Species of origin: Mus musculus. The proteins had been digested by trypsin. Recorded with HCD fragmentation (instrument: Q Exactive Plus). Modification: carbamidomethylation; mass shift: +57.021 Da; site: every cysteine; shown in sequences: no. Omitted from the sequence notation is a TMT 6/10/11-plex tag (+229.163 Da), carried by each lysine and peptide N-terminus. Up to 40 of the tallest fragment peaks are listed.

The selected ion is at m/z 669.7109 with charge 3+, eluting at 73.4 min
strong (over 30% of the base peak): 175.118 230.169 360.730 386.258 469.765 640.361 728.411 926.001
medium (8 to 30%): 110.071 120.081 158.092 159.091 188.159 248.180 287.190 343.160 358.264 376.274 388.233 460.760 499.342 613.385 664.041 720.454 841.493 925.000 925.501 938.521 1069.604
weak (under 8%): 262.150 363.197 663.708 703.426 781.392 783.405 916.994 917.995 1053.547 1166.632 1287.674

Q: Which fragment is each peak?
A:
158.092 y1-NH3
159.091 imm W
175.118 y1
230.169 cleaved tag
262.150 y2
287.190 b1
343.160 int IND
358.264 a2
360.730 y4^2+
363.197 y3
386.258 b2
460.760 y5-H2O^2+
469.765 y5^2+
499.342 b3
613.385 b4
640.361 y8^2+
663.708 precursor-H2O^3+
664.041 precursor-NH3^3+
703.426 y4-NH3
720.454 y4
728.411 b5
841.493 b6
938.521 y5
1053.547 y6
1069.604 b8
1166.632 y7
1287.674 b9

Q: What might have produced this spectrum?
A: GVINDILDW(diox)KTSR
Certainty: 0.90

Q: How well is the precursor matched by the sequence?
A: Calculated m/z: 669.7140; error: -4.7 ppm.

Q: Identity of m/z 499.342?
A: Identity of m/z 499.342: b3 - the first 3 residues (GVI), charge 1+.